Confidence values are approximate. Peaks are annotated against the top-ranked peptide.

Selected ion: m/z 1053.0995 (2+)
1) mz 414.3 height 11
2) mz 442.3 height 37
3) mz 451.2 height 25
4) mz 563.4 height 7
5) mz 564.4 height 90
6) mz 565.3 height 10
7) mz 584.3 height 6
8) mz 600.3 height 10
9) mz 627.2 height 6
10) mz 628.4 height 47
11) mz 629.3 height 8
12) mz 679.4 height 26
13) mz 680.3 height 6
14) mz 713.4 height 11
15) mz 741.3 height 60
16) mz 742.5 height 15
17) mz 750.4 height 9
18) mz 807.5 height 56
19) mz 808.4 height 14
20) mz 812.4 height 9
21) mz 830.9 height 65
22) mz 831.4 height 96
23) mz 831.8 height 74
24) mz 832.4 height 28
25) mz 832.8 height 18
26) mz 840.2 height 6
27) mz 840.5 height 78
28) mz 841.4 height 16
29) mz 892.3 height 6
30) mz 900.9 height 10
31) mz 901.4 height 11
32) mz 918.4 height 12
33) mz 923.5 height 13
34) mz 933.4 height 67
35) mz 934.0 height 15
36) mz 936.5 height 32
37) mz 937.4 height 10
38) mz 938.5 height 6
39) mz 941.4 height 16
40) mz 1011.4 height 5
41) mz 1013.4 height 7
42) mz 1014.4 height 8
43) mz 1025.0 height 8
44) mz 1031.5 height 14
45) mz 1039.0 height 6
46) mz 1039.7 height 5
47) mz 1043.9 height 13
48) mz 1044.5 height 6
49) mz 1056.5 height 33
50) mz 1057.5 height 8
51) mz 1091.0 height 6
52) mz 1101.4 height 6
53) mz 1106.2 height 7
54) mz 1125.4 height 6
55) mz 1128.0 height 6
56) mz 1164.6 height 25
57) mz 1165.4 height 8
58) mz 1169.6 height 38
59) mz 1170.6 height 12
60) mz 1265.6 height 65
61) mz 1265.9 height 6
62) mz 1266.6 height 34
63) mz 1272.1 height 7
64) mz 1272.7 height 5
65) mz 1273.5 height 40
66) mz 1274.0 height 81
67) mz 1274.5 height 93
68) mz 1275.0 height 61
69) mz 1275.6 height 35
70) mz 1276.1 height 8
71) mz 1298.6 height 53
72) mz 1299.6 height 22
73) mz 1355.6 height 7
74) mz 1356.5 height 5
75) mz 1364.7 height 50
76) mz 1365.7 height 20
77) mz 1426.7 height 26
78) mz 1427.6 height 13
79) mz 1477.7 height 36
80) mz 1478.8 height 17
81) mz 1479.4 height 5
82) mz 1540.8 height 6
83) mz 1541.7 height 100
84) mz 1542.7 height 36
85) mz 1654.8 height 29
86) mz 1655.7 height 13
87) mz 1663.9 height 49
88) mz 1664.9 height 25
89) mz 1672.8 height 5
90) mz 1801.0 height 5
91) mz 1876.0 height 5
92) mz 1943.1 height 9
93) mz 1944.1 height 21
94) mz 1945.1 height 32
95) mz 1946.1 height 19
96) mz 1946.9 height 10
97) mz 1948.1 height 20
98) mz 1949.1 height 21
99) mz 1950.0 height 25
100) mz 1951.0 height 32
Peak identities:
* 414.3 = a1
* 442.3 = b1
* 451.2 = y1
* 564.4 = y2
* 565.3 = y2 13C
* 600.3 = a2
* 628.4 = b2
* 629.3 = b2 13C
* 679.4 = y3
* 680.3 = y3 13C
* 713.4 = a3
* 741.3 = b3
* 742.5 = b3 13C
* 750.4 = y4
* 807.5 = y5
* 808.4 = y5 13C
* 812.4 = a4
* 840.5 = b4
* 841.4 = b4 13C
* 918.4 = y6-H2O
* 923.5 = b5-H2O
* 936.5 = y6
* 937.4 = y6 13C
* 941.4 = b5
* 1031.5 = y7-H2O
* 1043.9 = precursor-H2O++
* 1056.5 = b6
* 1057.5 = b6 13C
* 1164.6 = y8
* 1165.4 = y8 13C
* 1169.6 = b7
* 1170.6 = b7 13C
* 1265.6 = y9
* 1298.6 = b8
* 1299.6 = b8 13C
* 1355.6 = b9
* 1356.5 = b9 13C
* 1364.7 = y10
* 1365.7 = y10 13C
* 1426.7 = b10
* 1427.6 = b10 13C
* 1477.7 = y11
* 1478.8 = y11 13C
* 1541.7 = b11
* 1542.7 = b11 13C
* 1654.8 = b12
* 1655.7 = b12 13C
* 1663.9 = y12
* 1664.9 = y12 13C
Hits:
1. [TMTpro]-HWLVTDIEGADLK[TMTpro] - 0.99
Elemental formula: C84[13C]14H155N19[15N]4O27
Calculated mass: 2104.1814 Da
Precursor error: +1.5 ppm
Matched intensity: 55%
Backbone bonds with an ion: 12 of 12
Protein match: Phosphatidylethanolamine binding protein 4 (PEBP4, F6S0N0)

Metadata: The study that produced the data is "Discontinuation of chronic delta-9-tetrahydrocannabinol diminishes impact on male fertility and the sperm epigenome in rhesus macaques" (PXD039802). Sample source (organism): Macaca mulatta. Conditions of this sample: run type: fraction series; material: seminal fluid; mixed conditions: pre-THC, moderate THC, heavy THC and post-discontinuation samples plus pooled reference. Protein cleavage by trypsin. Analysis was carried out on Orbitrap Fusion. Low-resolution MS/MS; allow 0.5 m/z on fragment masses.